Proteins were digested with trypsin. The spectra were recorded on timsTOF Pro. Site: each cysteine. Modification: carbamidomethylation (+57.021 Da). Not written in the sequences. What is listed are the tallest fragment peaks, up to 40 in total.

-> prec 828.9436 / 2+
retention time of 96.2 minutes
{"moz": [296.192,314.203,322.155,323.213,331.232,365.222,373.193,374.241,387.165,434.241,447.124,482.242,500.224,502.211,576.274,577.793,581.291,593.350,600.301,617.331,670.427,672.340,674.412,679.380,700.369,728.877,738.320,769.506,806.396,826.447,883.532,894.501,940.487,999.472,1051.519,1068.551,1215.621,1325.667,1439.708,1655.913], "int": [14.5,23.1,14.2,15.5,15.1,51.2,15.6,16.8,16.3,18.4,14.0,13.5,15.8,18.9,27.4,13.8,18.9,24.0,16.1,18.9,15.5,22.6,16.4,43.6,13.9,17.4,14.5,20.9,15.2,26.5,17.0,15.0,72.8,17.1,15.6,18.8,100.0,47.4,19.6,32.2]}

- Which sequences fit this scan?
  SILQFQNFSNIFAK, probability 99%

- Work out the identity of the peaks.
  y10 at 1215.621, y8 at 940.487, y3 at 365.222, y11-H2O at 1325.667, y6 at 679.380, y7 at 826.447, b3 at 314.203, y11^2 at 672.340, b12 at 1439.708, y9 at 1068.551, y12^2 at 728.877, y9-NH3 at 1051.519, b3-H2O at 296.192, b6-NH3 at 700.369

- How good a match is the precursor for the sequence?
  The calculated m/z equals 828.9408; accordingly, the error equals +3.3 ppm.

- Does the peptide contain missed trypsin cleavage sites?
  Missed sites: 0.

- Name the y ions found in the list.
  y3, y6, y7, y8, y9, y10, y11 and y12.

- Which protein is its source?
  Nuclear control of ATPase protein 2 (nca2, O74963), residues 132 to 145.